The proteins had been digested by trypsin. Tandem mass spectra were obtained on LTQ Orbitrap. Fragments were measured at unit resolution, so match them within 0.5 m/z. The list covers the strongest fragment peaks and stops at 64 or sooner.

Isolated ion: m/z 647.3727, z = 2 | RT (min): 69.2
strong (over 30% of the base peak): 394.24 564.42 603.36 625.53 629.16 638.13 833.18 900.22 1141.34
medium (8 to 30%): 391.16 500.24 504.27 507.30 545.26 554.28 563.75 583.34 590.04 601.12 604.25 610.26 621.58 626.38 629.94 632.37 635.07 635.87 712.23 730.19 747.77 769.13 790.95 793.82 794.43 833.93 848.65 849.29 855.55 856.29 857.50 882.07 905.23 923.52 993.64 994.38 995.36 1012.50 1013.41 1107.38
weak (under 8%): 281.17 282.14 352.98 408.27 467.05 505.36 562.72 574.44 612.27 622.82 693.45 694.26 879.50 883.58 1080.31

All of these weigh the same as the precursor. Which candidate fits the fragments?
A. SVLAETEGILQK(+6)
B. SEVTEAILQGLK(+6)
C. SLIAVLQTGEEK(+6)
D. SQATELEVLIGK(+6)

A (SVLAETEGILQK(+6)). b and y ions matched to peaks: 17 for A, 4 for B, 5 for C and 4 for D.

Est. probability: 99%
Peak annotations:
| m/z | ion |
|---|---|
| 281.17 | y2 |
| 282.14 | b3-H2O |
| 352.98 | b4-H2O |
| 394.24 | y3 |
| 500.24 | b5 |
| 507.30 | y4 |
| 554.28 | y10^2+ |
| 564.42 | y5 |
| 601.12 | b6 |
| 638.13 | precursor-H2O^2+ |
| 693.45 | y6 |
| 712.23 | b7-H2O |
| 730.19 | b7 |
| 769.13 | b8-H2O |
| 794.43 | y7 |
| 900.22 | b9 |
| 923.52 | y8 |
| 994.38 | y9 |
| 1013.41 | b10 |
| 1107.38 | y10 |
| 1141.34 | b11 |